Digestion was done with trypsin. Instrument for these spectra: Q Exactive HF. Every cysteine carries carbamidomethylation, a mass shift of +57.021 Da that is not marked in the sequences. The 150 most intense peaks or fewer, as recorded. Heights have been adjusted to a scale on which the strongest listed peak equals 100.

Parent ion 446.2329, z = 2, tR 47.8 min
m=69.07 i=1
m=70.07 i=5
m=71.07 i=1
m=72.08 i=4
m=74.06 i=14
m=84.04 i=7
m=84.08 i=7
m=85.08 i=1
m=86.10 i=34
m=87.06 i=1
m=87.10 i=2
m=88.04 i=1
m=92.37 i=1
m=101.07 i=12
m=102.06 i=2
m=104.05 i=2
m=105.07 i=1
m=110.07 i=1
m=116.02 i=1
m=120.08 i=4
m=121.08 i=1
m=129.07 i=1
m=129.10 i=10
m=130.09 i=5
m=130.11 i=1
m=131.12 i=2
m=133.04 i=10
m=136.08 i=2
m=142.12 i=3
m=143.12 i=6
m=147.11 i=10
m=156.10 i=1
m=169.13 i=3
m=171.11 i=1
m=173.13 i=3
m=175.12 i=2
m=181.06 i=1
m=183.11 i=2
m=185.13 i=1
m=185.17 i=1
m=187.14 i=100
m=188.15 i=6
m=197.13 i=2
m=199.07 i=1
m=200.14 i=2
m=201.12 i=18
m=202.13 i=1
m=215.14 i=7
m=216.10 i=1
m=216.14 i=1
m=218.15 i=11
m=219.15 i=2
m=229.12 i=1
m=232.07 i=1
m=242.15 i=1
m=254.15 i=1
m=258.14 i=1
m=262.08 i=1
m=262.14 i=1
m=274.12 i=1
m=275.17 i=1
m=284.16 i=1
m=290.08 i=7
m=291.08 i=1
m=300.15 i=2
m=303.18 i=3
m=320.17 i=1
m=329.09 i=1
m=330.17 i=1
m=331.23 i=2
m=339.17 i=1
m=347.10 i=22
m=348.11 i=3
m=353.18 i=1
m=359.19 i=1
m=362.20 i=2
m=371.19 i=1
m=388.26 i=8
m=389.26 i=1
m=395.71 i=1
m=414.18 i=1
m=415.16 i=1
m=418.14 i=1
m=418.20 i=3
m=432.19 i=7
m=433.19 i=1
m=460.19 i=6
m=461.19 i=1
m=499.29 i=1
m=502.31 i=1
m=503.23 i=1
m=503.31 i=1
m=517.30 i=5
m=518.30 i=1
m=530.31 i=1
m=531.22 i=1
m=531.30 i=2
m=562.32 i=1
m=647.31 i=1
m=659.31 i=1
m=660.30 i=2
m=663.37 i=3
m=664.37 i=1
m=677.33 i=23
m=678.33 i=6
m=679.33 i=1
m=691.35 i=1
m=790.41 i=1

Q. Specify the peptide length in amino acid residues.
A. 8 residues in total.

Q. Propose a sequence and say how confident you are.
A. TLCEGIAK
Confidence in the match: near certain, 99%
Runners-up: none

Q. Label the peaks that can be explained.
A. 187.14: a2, 86.10: Imm-L/I, 677.33: y6, 347.10: int CEG, 201.12: y2-NH3, 74.06: a1, 218.15: y2, 129.10: y1-H2O, 133.04: Imm-C(cam), 147.11: y1, 388.26: y4, 215.14: b2, 290.08: int CE, 84.04: Imm-E-H2O, 84.08: Imm-K-NH3, 188.15: a2 isotope, 460.19: int LCEG, 678.33: y6 isotope, 143.12: int GI-CO, 517.30: y5, 130.09: y1-NH3, 348.11: int CEG isotope, 200.14: y2-H2O, 331.23: y3, 660.30: y6-NH3, 87.10: Imm-L/I isotope, 197.13: b2-H2O, 219.15: y2 isotope, 300.15: int EGI, 102.06: Imm-E, 339.17: y6(2+), 499.29: y5-H2O, 389.26: y4 isotope, 274.12: int LC, 659.31: y6-H2O, 202.13: y2-NH3 isotope, 371.19: int EGIA, 461.19: int LCEG isotope, 790.41: y7, 518.30: y5 isotope, 171.11: int GI, 329.09: int CEG-H2O, 262.08: int CE-CO, 330.17: y6-H2O(2+), 216.14: b2 isotope, 291.08: int CE isotope, 679.33: y6 2nd isotope, 185.13: int IA, 242.15: int GIA, 395.71: y7(2+), 85.08: Imm-K-NH3 isotope, 130.11: y1-H2O isotope